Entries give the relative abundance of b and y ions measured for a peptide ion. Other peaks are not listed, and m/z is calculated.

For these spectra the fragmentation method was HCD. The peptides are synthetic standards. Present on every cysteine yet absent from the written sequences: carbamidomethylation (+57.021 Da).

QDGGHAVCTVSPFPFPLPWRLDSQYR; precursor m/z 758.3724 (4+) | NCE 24
463.693, 147 b9²⁺; 513.227, 59 b10²⁺;
556.743, 176 b11²⁺; 558.963, 206 y13³⁺;
605.269, 59 b12²⁺; 607.986, 59 y14³⁺;
640.337, 235 y15³⁺; 665.300, 88 b7;
669.348, 294 y16³⁺; 678.804, 29 b13²⁺;
702.370, 29 y17³⁺; 715.881, 206 y11²⁺;
789.415, 59 y12²⁺; 837.941, 999 y13²⁺;
911.475, 118 y14²⁺; 926.378, 59 b9;
960.002, 735 y15²⁺; 1003.518, 500 y16²⁺;
1025.447, 118 b10; 1053.052, 59 y17²⁺;
1112.479, 118 b11

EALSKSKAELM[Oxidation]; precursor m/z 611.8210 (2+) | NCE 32
166.053, 899 y1; 201.087, 849 b2;
279.137, 529 y2; 314.171, 260 b3;
455.239, 170 y8²⁺; 511.781, 509 y9²⁺;
529.298, 210 b5; 547.300, 380 y10²⁺;
607.312, 170 y5; 694.344, 579 y6;
744.425, 569 b7; 822.439, 390 y7;
909.471, 999 y8; 944.505, 180 b9;
1022.555, 280 y9; 1057.589, 230 b10

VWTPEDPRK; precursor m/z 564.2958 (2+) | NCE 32
147.113, 20 y1; 286.155, 370 b2;
371.198, 180 y6²⁺; 387.203, 90 b3;
400.267, 999 y3; 421.722, 150 y7²⁺;
514.762, 20 y8²⁺; 515.294, 20 y4;
613.298, 40 b5; 644.336, 20 y5;
741.389, 490 y6; 842.437, 320 y7;
1028.516, 20 y8

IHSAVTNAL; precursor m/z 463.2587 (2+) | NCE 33
132.102, 999 y1; 203.139, 390 y2;
251.150, 719 b2; 254.648, 20 b5²⁺;
305.171, 100 b6²⁺; 317.182, 20 y3;
338.182, 290 b3; 362.193, 20 b7²⁺;
397.711, 30 b8²⁺; 409.219, 470 b4;
508.288, 979 b5; 609.336, 250 b6;
723.378, 649 b7

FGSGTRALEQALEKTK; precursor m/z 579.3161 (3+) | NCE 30
147.113, 32 y1; 205.097, 290 b2;
248.160, 64 y2; 292.129, 32 b3;
376.255, 64 y3; 395.714, 32 b8²⁺;
409.243, 48 y7²⁺; 460.235, 64 b9²⁺;
505.298, 129 y4; 524.265, 177 b10²⁺;
559.783, 64 b11²⁺; 618.382, 145 y5;
689.419, 177 y6; 694.399, 64 y12²⁺;
722.910, 177 y13²⁺; 766.426, 596 y14²⁺;
790.421, 32 b8; 794.936, 999 y15²⁺;
817.478, 64 y7; 919.463, 113 b9;
946.520, 48 y8

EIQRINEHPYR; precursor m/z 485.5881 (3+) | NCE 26
175.119, 60 y1; 218.121, 80 y3²⁺;
243.134, 30 b2; 286.651, 120 y4²⁺;
338.182, 30 y2; 351.172, 30 y5²⁺;
408.193, 30 y6²⁺; 435.235, 999 y3;
442.235, 10 b7²⁺; 464.735, 30 y7²⁺;
510.765, 240 b8²⁺; 527.294, 30 b4;
542.786, 90 y8²⁺; 572.294, 120 y4;
606.815, 599 y9²⁺; 640.378, 10 b5;
640.823, 20 b10²⁺; 663.357, 80 y10²⁺;
701.337, 40 y5; 754.421, 50 b6;
815.379, 30 y6; 883.463, 250 b7;
1020.522, 20 b8

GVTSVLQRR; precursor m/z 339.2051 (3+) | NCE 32
157.097, 170 b2; 175.119, 599 y1;
230.143, 20 y3²⁺; 286.685, 110 y4²⁺;
331.220, 20 y2; 336.219, 180 y5²⁺;
379.735, 450 y6²⁺; 421.248, 100 b8²⁺;
430.259, 999 y7²⁺; 459.279, 70 y3;
572.363, 90 y4; 671.431, 40 y5;
685.388, 30 b7; 758.463, 20 y6

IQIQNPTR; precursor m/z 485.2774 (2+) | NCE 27
175.119, 20 y1; 242.150, 569 b2;
308.164, 10 y5²⁺; 355.234, 50 b3;
364.706, 20 y6²⁺; 373.219, 130 y3;
428.735, 60 y7²⁺; 483.293, 10 b4;
487.262, 180 y4; 597.336, 20 b5;
615.321, 350 y5; 728.405, 999 y6;
856.464, 100 y7

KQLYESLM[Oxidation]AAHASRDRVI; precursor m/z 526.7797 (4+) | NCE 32
132.102, 40 y1; 220.138, 10 y5³⁺;
257.161, 40 b2; 318.514, 20 y8³⁺;
331.679, 10 b5²⁺; 342.193, 20 y9³⁺;
365.872, 40 y10³⁺; 370.245, 80 b3;
375.195, 20 b6²⁺; 387.271, 60 y3;
408.738, 70 y7²⁺; 414.884, 150 y11³⁺;
452.579, 100 y12³⁺; 477.267, 200 y8²⁺;
481.589, 60 y13³⁺; 505.255, 20 b8²⁺;
512.786, 320 y9²⁺; 524.603, 20 y14³⁺;
533.308, 120 b4; 548.305, 979 y10²⁺;
573.282, 10 b15³⁺; 578.958, 30 y15³⁺;
616.653, 10 y16³⁺; 621.822, 999 y11²⁺;
662.351, 130 b5; 678.364, 130 y12²⁺;
721.880, 150 y13²⁺; 749.383, 240 b6;
786.402, 110 y14²⁺; 862.467, 100 b7;
867.933, 50 y15²⁺

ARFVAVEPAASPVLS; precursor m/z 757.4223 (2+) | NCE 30
219.134, 310 y2; 228.146, 10 b2;
318.202, 10 y3; 375.214, 10 b3;
387.219, 20 b7²⁺; 415.255, 480 y4;
435.745, 90 b8²⁺; 471.264, 110 b9²⁺;
474.282, 60 b4; 502.287, 120 y5;
506.782, 90 b10²⁺; 545.319, 70 b5;
550.298, 210 b11²⁺; 573.324, 10 y6;
598.825, 210 b12²⁺; 644.388, 340 b6;
648.359, 140 b13²⁺; 704.901, 30 b14²⁺;
741.414, 140 y8; 773.430, 749 b7;
870.483, 60 b8; 941.520, 180 b9;
1012.557, 420 b10; 1099.589, 999 b11;
1196.642, 20 b12; 1295.711, 400 b13

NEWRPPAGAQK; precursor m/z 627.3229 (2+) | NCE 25
147.113, 260 y1; 244.093, 190 b2;
275.171, 140 y2; 346.208, 40 y3;
403.230, 50 y4; 430.172, 90 b3;
490.241, 50 b9²⁺; 505.780, 999 y9²⁺;
554.270, 130 b10²⁺; 570.301, 100 y10²⁺;
571.320, 30 y6; 586.273, 500 b4;
668.373, 549 y7; 683.326, 20 b5;
824.474, 160 y8; 851.416, 80 b7;
908.437, 60 b8; 979.474, 340 b9;
1010.553, 230 y9; 1107.533, 400 b10

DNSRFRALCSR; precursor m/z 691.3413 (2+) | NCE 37
175.119, 619 y1; 230.077, 114 b2;
262.151, 126 y2; 422.182, 101 y3;
473.210, 89 b4; 533.290, 63 y8²⁺;
535.266, 76 y4; 560.769, 76 b9²⁺;
576.806, 89 y9²⁺; 604.285, 417 b10²⁺;
606.303, 291 y5; 633.828, 999 y10²⁺;
909.472, 76 y7; 1207.564, 38 b10